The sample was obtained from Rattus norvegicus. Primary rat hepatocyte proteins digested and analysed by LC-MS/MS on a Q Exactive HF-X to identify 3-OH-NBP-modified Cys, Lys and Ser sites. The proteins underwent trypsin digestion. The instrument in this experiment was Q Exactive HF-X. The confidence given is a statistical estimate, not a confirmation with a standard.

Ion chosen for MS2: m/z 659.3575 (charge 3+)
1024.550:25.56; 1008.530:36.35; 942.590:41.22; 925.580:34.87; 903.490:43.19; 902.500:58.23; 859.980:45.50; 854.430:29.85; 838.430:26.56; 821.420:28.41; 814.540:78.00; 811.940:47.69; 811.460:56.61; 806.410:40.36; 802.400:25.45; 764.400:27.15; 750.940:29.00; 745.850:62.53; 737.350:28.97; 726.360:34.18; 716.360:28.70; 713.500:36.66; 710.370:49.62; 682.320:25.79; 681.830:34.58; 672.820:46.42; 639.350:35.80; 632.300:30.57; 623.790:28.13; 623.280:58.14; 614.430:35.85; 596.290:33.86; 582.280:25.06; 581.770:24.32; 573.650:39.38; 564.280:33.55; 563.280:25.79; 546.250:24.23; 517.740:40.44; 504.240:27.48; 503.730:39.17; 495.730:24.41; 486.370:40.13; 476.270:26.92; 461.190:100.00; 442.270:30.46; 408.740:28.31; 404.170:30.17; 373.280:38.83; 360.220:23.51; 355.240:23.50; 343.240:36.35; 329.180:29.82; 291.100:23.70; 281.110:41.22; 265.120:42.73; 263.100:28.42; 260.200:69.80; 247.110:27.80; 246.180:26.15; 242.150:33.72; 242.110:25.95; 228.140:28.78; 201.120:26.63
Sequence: ATSTDHGHNLQTVQLLIK (confidence 0.99)
Modified residues: none | Monoisotopic mass: 1975.0487 Da | Error: +1.0 ppm | Intensity explained: 46% | Cleavages seen: 11 of 17 | Residues whose order the peaks leave open: A1-T2, S3-D5, H6-H8, I17-K18
Peak annotations:
242.110 → b3-18
242.150 → int(LQ)
260.200 → y2
373.280 → y3
404.170 → b8^2+
442.270 → int(LQTV)
461.190 → b9^2+
486.370 → y4
517.740 → b10^2+
581.770 → b11^2+
614.430 → y5
623.280 → b12-18^2+
623.790 → b12-17^2+
632.300 → b12^2+
672.820 → b13-18^2+
681.830 → b13^2+
713.500 → y6
737.350 → b14-17^2+
745.850 → b14^2+
750.940 → y13^2+
802.400 → b15^2+
814.540 → y7
902.500 → y16^2+
925.580 → y8-17
942.590 → y8